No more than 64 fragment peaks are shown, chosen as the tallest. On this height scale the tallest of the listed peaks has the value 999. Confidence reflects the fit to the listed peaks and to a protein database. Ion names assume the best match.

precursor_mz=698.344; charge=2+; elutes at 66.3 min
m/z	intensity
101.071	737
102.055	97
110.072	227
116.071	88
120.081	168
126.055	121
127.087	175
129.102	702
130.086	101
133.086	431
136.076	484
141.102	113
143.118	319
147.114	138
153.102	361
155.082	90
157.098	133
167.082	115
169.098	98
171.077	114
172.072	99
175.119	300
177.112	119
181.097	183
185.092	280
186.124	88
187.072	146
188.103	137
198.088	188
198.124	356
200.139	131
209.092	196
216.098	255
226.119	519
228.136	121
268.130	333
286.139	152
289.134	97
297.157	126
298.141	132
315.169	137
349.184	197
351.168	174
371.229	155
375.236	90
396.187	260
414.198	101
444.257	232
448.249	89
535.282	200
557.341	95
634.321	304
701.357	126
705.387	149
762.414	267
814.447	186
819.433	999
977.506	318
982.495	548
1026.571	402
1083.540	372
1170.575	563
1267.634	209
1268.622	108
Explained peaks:
m/z 101.071: a1
m/z 136.076: imm. Y
m/z 157.098: int PS-CO
m/z 167.082: int PS-H2O
m/z 172.072: int GGG
m/z 175.119: y1
m/z 185.092: int PS
m/z 198.124: a2
m/z 226.119: b2
m/z 228.136: int GGL
m/z 268.130: int PST-H2O
m/z 286.139: int PST
m/z 315.169: int GGLS
m/z 349.184: y3
m/z 396.187: b4-H2O
m/z 414.198: b4
m/z 448.249: y4
m/z 535.282: y5
m/z 634.321: y13^2
m/z 705.387: y7
m/z 762.414: y8
m/z 819.433: y9
m/z 982.495: y10
m/z 1083.540: y11
m/z 1170.575: y12
m/z 1267.634: y13
ID: [Carbamidomethyl]-APSTYGGGLSVSSR
P(correct): 65%
Next best: something else (prob. 35%)

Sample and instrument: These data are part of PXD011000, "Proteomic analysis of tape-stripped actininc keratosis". The sample analysed here came from Homo sapiens. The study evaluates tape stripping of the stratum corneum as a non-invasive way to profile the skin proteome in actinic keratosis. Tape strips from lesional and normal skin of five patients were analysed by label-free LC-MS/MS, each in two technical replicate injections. Recorded for this sample: material: skin stratum corneum (tape strip); clinical group: actinic keratosis lesion. Digest: trypsin. Mass spectrometer Q Exactive, fragmentation HCD.